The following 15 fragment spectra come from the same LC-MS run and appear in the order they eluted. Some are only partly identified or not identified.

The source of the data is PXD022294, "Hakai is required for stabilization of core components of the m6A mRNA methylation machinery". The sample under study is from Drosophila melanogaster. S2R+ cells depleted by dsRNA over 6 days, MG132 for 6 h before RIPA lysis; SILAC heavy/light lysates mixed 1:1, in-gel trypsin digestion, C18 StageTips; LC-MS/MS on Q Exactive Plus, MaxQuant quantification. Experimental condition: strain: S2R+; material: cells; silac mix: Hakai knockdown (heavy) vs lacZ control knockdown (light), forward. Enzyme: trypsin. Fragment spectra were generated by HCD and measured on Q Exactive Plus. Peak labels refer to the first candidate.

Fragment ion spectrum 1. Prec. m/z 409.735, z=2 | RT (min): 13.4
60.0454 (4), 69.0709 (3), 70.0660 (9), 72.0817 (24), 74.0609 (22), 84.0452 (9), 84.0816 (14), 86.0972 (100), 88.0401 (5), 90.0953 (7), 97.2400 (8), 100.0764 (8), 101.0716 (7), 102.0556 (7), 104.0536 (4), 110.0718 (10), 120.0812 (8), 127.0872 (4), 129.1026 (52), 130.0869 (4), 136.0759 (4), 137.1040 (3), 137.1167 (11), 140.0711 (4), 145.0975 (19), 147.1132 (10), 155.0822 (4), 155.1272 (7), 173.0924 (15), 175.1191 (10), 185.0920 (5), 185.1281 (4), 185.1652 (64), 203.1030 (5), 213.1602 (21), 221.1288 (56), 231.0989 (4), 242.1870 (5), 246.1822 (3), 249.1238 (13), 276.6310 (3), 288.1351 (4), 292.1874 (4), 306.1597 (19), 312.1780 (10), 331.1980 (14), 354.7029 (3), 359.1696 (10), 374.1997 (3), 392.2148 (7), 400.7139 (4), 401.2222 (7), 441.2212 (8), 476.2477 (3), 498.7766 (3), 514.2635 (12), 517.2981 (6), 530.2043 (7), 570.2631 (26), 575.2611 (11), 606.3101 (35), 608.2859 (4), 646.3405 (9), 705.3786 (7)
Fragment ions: [(60.0454, "imm(S)"), (70.0660, "imm(P)"), (72.0817, "imm(V)"), (74.0609, "imm(T)"), (84.0816, "imm(K-NH3)"), (86.0972, "imm(L/I)"), (129.1026, "y1-H2O"), (130.0869, "y1-NH3"), (147.1132, "y1"), (185.1652, "a2"), (213.1602, "b2"), (331.1980, "y3"), (401.2222, "parent-NH3 2+"), (606.3101, "y6"), (705.3786, "y7")]
Peptide: IVSSTPSK
How sure: 50%
Other possibilities: none
Neutral mass: 817.455 Da

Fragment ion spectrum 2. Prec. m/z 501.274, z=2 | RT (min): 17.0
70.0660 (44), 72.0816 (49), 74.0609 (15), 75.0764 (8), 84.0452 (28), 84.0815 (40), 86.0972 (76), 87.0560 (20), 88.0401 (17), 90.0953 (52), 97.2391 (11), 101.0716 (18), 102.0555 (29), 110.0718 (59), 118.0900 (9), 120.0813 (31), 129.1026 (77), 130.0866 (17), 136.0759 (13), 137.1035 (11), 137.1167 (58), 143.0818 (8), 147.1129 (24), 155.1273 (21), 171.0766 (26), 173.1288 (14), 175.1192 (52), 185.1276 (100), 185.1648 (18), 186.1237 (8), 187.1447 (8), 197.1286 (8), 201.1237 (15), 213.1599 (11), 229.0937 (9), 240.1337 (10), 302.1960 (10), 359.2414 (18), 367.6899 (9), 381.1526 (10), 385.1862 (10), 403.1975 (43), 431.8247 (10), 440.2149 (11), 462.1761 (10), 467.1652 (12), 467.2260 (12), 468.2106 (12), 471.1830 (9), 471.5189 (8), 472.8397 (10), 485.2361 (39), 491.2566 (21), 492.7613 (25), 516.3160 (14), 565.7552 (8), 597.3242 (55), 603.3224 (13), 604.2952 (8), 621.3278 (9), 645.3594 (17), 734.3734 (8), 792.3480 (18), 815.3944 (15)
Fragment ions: [(84.0452, "imm(E-H2O)"), (84.0815, "imm(K-NH3)"), (86.0972, "imm(L/I)"), (87.0560, "a1"), (88.0401, "imm(D)"), (102.0555, "imm(E)"), (175.1192, "y1"), (229.0937, "b2"), (492.7613, "parent-NH3 2+"), (516.3160, "y4"), (645.3594, "y5")]
Peptide: NNKEIIDR
How sure: 60%
Other possibilities: none
Neutral mass: 1000.533 Da

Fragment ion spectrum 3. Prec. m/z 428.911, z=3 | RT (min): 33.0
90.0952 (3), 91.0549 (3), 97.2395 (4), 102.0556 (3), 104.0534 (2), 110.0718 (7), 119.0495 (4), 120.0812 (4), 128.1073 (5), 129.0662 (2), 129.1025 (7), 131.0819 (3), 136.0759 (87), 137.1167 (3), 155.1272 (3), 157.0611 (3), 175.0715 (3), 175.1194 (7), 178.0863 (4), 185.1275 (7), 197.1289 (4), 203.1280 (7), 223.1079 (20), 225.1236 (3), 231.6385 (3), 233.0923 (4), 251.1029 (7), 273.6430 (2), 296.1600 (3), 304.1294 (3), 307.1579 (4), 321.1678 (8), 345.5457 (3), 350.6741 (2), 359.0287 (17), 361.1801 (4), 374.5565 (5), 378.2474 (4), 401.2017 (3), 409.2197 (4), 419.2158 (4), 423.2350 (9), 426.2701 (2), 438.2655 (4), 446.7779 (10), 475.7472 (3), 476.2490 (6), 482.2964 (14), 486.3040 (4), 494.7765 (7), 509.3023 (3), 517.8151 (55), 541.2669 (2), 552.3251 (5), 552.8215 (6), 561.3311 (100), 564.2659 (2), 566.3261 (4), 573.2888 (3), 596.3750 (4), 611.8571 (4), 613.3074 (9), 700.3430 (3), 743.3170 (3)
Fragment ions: [(110.0718, "imm(H)"), (136.0759, "imm(Y)"), (175.1194, "y1"), (223.1079, "a2"), (233.0923, "b2-H2O"), (251.1029, "b2"), (304.1294, "b3-H2O"), (345.5457, "y9 3+"), (374.5565, "y10 3+"), (378.2474, "y6 2+"), (423.2350, "parent-NH3 3+"), (438.2655, "y7-NH3 2+"), (446.7779, "y7 2+"), (482.2964, "y8 2+"), (486.3040, "y4"), (509.3023, "y9-NH3 2+"), (517.8151, "y9 2+"), (552.3251, "y10-H2O 2+"), (552.8215, "y10-NH3 2+"), (561.3311, "y10 2+")]
Peptide: YSAAHLRPITR
How sure: 95%
Other possibilities: none
Share of listed intensity explained: 66%
Neutral mass: 1283.711 Da

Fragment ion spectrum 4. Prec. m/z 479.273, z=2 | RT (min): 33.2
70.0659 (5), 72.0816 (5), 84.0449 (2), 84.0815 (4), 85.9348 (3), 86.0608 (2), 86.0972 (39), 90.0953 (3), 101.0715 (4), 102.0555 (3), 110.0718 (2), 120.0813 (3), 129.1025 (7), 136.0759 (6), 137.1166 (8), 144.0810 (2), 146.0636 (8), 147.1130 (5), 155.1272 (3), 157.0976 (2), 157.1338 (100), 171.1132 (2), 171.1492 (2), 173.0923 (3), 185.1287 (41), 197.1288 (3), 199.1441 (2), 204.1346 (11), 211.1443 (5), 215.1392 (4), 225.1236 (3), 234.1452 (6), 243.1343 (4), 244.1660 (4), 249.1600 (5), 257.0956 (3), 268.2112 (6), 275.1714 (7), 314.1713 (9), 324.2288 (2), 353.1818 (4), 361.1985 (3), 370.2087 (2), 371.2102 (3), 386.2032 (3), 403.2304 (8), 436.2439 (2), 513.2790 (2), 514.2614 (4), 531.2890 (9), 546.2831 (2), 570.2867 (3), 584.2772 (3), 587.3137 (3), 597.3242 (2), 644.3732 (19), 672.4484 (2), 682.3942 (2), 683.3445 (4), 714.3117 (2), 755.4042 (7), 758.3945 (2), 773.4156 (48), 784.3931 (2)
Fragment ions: [(84.0449, "imm(E-H2O)"), (84.0815, "imm(K-NH3)"), (86.0972, "imm(L/I)"), (101.0715, "imm(Q)"), (102.0555, "imm(E)"), (129.1025, "y1-H2O"), (147.1130, "y1"), (157.1338, "a2"), (185.1287, "b2"), (204.1346, "y2"), (215.1392, "int. IE-CO"), (225.1236, "int. IE-H2O"), (243.1343, "int. IE"), (275.1714, "y3"), (314.1713, "b3"), (370.2087, "int. LQQ"), (386.2032, "y4-NH3"), (403.2304, "y4"), (514.2614, "y5-NH3"), (531.2890, "y5"), (644.3732, "y6"), (755.4042, "y7-H2O"), (773.4156, "y7")]
Peptide: AIELQQAGK
How sure: 98%
Other possibilities: none
Share of listed intensity explained: 72%
Neutral mass: 956.531 Da

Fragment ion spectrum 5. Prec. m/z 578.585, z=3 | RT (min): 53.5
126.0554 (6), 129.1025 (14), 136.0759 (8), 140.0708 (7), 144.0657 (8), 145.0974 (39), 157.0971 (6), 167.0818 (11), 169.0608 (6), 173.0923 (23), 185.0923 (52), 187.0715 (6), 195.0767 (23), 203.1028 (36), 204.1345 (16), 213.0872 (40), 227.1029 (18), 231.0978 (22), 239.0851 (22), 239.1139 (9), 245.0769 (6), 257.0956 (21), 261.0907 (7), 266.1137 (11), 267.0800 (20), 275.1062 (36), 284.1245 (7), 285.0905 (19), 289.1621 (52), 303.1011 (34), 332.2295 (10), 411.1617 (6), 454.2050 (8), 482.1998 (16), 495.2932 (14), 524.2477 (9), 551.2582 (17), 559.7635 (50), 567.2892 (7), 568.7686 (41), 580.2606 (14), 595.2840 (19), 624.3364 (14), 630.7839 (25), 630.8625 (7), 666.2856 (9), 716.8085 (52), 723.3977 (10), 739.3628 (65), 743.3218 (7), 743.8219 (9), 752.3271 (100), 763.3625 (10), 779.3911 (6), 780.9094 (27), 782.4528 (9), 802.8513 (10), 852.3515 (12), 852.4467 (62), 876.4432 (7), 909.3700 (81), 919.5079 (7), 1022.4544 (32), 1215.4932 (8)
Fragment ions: no assignments
Peptide: unknown
Neutral mass: 1732.733 Da

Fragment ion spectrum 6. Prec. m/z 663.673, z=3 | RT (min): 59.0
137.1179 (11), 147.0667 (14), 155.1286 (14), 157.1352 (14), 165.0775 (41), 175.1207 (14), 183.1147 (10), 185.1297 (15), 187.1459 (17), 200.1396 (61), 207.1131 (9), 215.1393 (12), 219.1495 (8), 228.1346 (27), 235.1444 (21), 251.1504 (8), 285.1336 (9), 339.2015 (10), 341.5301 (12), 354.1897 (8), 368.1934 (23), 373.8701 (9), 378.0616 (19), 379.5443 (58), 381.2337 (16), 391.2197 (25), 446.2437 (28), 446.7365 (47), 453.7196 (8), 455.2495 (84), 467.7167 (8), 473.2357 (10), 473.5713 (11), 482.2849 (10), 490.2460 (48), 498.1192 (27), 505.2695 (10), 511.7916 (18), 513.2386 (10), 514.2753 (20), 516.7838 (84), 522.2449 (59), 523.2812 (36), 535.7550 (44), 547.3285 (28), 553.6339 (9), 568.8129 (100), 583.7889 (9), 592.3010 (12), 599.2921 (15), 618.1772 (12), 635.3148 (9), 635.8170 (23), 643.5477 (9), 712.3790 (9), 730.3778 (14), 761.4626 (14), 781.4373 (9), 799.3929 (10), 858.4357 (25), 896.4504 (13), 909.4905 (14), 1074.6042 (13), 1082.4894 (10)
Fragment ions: no assignments
Peptide: unassigned
Neutral mass: 1987.997 Da

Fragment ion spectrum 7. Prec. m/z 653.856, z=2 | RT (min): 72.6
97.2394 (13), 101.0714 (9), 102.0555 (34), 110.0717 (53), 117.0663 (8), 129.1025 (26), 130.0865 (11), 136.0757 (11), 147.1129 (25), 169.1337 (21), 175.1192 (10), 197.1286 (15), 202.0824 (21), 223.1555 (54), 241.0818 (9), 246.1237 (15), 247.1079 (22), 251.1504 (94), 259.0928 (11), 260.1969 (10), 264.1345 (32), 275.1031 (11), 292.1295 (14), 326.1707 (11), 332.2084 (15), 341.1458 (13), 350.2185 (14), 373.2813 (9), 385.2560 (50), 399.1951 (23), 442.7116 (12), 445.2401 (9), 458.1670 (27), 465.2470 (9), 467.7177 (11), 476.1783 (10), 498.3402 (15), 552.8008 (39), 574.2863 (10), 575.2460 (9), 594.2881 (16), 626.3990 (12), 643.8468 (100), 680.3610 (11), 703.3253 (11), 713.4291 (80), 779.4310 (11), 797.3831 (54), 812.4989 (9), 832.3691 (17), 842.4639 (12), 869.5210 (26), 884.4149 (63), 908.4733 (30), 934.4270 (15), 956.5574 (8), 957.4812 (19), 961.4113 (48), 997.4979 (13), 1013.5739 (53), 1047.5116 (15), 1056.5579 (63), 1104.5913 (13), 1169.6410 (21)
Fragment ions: no assignments
Peptide: no peptide assigned
Neutral mass: 1305.697 Da

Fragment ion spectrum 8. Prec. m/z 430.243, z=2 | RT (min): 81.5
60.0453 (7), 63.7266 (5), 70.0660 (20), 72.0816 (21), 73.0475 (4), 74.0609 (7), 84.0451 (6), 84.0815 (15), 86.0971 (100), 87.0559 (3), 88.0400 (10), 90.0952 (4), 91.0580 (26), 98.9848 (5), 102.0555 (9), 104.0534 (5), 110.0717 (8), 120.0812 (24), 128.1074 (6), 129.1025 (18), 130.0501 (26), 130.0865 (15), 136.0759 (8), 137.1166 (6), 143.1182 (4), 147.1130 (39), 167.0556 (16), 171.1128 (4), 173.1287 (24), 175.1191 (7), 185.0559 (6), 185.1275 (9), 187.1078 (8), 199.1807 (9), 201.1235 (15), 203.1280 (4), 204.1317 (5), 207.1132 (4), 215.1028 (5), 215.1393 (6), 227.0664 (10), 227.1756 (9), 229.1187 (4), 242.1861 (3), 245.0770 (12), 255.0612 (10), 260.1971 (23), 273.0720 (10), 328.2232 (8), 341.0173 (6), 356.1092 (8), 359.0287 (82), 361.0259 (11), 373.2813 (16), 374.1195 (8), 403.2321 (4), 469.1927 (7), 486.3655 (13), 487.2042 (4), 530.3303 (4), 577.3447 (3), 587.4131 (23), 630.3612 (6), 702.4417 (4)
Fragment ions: no assignments
Peptide: none found
Neutral mass: 858.471 Da

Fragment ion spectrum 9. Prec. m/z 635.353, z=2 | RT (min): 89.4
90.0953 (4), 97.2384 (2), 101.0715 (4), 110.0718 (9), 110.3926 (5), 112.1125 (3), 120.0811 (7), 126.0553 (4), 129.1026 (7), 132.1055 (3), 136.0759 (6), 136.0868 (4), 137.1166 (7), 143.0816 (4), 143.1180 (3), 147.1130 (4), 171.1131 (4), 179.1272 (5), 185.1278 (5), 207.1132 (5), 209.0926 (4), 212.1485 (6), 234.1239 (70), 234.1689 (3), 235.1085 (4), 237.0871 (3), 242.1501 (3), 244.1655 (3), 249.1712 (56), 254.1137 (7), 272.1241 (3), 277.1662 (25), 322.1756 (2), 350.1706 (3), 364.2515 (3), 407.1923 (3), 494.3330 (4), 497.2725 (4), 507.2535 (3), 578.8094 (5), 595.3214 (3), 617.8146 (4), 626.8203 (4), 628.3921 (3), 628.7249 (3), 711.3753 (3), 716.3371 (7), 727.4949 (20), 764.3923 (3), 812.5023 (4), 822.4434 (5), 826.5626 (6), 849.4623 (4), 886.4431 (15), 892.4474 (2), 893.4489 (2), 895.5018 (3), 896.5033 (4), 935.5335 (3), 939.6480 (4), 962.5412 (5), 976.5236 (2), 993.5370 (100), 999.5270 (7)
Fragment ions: no assignments
Peptide: unidentified
Neutral mass: 1268.691 Da

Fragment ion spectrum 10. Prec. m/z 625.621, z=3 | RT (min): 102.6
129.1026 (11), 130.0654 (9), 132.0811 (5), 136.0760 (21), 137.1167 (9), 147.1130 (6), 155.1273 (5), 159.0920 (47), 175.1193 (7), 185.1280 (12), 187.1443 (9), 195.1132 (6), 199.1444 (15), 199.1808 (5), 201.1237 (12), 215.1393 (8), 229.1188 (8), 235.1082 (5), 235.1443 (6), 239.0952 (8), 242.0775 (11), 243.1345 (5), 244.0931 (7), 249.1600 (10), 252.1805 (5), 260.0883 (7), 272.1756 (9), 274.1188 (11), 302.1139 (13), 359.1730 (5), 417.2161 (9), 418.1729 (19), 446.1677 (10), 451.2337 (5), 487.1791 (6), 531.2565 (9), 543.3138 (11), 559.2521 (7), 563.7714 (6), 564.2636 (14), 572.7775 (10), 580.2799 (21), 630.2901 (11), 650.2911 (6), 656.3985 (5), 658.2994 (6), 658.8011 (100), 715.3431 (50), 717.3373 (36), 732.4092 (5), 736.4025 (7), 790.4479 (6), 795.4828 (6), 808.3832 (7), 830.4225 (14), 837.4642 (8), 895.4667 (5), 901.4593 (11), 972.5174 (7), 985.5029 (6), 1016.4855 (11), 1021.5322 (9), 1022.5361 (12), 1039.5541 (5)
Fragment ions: no assignments
Peptide: no reliable match
Neutral mass: 1873.841 Da

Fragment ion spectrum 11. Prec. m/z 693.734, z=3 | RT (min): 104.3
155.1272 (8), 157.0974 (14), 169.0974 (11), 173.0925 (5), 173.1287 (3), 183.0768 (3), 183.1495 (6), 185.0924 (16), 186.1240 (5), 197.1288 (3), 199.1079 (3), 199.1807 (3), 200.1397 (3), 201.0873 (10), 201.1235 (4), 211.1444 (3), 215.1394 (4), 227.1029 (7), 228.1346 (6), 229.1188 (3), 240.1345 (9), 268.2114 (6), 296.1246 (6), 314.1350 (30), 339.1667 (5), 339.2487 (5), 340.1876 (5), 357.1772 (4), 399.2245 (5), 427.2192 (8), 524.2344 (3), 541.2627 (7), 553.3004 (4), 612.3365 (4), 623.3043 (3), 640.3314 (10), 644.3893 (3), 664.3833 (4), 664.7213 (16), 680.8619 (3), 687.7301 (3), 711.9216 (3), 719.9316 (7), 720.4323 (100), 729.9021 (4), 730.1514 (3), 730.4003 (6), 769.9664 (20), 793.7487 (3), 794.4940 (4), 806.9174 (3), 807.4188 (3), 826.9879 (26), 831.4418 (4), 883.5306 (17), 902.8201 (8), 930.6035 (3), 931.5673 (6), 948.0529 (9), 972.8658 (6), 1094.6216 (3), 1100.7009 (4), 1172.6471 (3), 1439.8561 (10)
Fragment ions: no assignments
Peptide: unknown
Neutral mass: 2078.180 Da

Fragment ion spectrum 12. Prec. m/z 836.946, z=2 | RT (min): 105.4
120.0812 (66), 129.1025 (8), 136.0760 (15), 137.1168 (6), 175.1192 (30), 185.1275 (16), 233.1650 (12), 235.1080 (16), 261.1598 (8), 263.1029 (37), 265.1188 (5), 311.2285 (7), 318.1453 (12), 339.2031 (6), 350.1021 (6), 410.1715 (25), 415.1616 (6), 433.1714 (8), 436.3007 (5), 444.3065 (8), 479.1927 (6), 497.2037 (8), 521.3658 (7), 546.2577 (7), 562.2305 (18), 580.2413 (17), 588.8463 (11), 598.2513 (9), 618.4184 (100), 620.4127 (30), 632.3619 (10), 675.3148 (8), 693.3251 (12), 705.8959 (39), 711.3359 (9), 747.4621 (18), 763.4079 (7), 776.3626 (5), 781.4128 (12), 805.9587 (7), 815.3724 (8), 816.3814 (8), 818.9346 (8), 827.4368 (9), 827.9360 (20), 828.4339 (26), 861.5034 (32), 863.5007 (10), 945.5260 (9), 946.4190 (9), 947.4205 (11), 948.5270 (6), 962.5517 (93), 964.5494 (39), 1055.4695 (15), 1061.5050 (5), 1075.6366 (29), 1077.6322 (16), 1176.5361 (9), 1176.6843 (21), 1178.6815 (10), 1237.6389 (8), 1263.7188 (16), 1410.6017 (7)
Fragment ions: no assignments
Peptide: not identified
Neutral mass: 1671.877 Da

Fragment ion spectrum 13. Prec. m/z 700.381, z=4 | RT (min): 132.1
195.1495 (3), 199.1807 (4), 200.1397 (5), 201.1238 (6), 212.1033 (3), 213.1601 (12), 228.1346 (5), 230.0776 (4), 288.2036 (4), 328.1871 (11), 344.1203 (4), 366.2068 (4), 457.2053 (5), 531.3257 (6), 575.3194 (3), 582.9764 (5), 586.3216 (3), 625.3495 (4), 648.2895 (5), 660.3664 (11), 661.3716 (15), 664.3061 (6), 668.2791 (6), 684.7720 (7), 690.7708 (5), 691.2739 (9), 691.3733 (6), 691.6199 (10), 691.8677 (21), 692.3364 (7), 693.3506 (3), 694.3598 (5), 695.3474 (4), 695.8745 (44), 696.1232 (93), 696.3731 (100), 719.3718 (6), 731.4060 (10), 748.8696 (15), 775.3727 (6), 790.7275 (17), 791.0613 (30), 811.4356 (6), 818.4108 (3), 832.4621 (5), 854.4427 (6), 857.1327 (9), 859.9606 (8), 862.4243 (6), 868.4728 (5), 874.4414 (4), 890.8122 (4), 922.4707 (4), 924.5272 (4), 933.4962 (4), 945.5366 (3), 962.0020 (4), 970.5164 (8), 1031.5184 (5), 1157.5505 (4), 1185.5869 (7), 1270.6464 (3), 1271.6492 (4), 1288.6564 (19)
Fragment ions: [(200.1397, "y3-NH3 2+"), (212.1033, "b2-H2O"), (288.2036, "y2"), (366.2068, "y6 2+"), (531.3257, "y4"), (582.9764, "y15 3+"), (660.3664, "y5"), (694.3598, "b6-NH3"), (695.8745, "parent-H2O 4+"), (696.1232, "parent-NH3 4+"), (696.3731, "parent-NH3 4+ 13C"), (731.4060, "y6"), (857.1327, "y22 3+"), (859.9606, "b15-NH3 2+"), (868.4728, "b15 2+"), (890.8122, "y23 3+"), (922.4707, "y16-H2O 2+"), (933.4962, "b16-NH3 2+"), (962.0020, "b17-NH3 2+"), (970.5164, "b17 2+")]
Peptide: QTLDRPLLDLLRDGEFGQAEDKLR
How sure: 90%
Other possibilities: none
Share of listed intensity explained: 51%
Neutral mass: 2797.495 Da

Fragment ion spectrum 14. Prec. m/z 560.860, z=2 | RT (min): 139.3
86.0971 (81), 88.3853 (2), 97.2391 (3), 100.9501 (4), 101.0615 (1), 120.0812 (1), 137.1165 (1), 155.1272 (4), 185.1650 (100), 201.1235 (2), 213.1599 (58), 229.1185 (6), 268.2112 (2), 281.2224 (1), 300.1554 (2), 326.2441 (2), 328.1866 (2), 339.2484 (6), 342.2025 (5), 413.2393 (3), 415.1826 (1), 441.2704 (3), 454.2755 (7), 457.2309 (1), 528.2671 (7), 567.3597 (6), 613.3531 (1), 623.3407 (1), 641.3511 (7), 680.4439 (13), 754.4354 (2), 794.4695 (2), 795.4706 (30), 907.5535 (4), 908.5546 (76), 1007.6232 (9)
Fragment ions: [(86.0971, "imm(L/I)"), (185.1650, "a2"), (201.1235, "int. EV-CO"), (213.1599, "b2"), (229.1185, "int. EV"), (342.2025, "b3"), (441.2704, "b4"), (567.3597, "y5"), (680.4439, "y6"), (908.5546, "y8")]
Peptide: VLEVIGHILK
How sure: 35%
Other possibilities: none
Neutral mass: 1119.705 Da

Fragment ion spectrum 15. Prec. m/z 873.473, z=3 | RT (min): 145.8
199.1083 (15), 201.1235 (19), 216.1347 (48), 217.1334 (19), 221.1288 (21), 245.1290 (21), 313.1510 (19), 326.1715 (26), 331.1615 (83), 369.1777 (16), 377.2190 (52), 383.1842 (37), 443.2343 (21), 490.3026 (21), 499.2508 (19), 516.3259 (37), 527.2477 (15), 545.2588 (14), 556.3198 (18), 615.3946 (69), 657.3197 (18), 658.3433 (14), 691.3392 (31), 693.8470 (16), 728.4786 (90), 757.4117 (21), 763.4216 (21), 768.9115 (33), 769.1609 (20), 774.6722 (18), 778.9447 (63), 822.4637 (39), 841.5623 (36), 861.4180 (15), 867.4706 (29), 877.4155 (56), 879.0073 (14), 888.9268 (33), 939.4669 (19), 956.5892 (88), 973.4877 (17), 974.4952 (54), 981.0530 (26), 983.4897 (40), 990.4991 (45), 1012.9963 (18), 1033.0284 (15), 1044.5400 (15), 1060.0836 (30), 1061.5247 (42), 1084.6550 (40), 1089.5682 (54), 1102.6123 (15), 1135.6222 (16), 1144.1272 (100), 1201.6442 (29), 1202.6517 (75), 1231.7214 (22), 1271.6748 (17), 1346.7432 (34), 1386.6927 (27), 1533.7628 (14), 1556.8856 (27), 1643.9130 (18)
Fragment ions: no assignments
Peptide: none found
Neutral mass: 2617.397 Da